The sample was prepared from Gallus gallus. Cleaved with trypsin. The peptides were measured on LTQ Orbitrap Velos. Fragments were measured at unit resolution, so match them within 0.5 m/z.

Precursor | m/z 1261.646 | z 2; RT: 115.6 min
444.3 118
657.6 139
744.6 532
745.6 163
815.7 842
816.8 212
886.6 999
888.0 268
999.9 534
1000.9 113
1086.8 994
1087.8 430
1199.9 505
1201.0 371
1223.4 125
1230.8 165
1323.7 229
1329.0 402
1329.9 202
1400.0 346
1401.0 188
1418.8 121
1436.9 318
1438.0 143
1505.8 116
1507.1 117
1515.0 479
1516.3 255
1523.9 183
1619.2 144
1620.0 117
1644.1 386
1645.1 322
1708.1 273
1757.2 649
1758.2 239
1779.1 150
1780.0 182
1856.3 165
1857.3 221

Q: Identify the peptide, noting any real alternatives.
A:
1. M[Oxidation]M[Oxidation]ISTAVIEDAELSLAASNVGLVR - almost certain

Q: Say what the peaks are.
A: 886.6 y9; 1086.8 y11; 815.7 y8; 1757.2 y17; 999.9 y10; 744.6 y7; 1199.9 y12; 1515.0 y15; 1087.8 y11+i; 1329.0 y13; 1644.1 y16; 1201.0 y12+i; 1400.0 y14; 1645.1 y16+i; 1436.9 b13; 1708.1 b16; 1758.2 y17+i; 1323.7 b12; 1857.3 y18+i; 816.8 y8+i; 1329.9 y13+i; 1401.0 y14+i; 1523.9 b14; 1780.0 b17+i; 1856.3 y18; 745.6 y7+i; 1779.1 b17; 1438.0 b13+i; 657.6 y6; 1418.8 b13-H2O; 444.3 y4; 1505.8 b14-H2O; 1000.9 y10+i

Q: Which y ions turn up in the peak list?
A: y4, y6, y7, y8, y9, y10, y11, y12, y13, y14, y15, y16, y17 and y18.

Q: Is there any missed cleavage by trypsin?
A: Zero missed sites.